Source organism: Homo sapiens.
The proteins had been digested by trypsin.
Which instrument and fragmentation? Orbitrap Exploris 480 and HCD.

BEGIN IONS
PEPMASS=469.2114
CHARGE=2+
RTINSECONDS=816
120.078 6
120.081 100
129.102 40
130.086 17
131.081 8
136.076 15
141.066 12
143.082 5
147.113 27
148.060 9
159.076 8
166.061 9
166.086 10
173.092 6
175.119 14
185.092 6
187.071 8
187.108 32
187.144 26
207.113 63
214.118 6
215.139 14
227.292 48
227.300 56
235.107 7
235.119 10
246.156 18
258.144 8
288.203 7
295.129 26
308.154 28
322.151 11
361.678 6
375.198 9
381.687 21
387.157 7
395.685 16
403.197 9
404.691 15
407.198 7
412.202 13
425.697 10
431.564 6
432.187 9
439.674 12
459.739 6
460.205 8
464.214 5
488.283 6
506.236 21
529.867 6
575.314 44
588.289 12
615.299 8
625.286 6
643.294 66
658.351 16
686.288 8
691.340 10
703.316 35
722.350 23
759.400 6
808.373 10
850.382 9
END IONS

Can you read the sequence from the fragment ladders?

The neutral mass of the precursor (m/z 469.2114, 2+) is 936.408 Da.

y ions in order from the C-terminus, measured from water plus a proton (19.018):
y1 148.060: +129.042 = E
y2 295.129: +147.069 = F
y3 432.187: +137.058 = H
y4 588.289: +156.102 = R
y5 703.316: +115.027 = D
y6 850.382: +147.066 = F
From the final y ion to the full peptide (MH+): 87.03 = S

The b series is read from the N-terminus and starts from a proton (1.007):
b2 235.107: +234.100 = maybe A + Y, or F + S, or H + P; order not shown
b4 506.236: +271.129 = maybe D + R; order not shown
b5 643.294: +137.058 = H
Going from the last b ion to the whole peptide (MH+ minus water): 276.11 = maybe E + F; order not shown

We match the spectrum to SFDRHFE, calculated mass 936.409 Da.

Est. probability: 0.99
Marked peaks:
148.060,y1
295.129,y2
432.187,y3
588.289,y4
703.316,y5
850.382,y6
425.697,y6(2+)
235.107,b2
506.236,b4
643.294,b5
322.151,b5(2+)
395.685,b6(2+)
686.288,y5-17
625.286,b5-18
207.113,a2
615.299,a5
460.205,p-18(2+)
120.081,Imm-F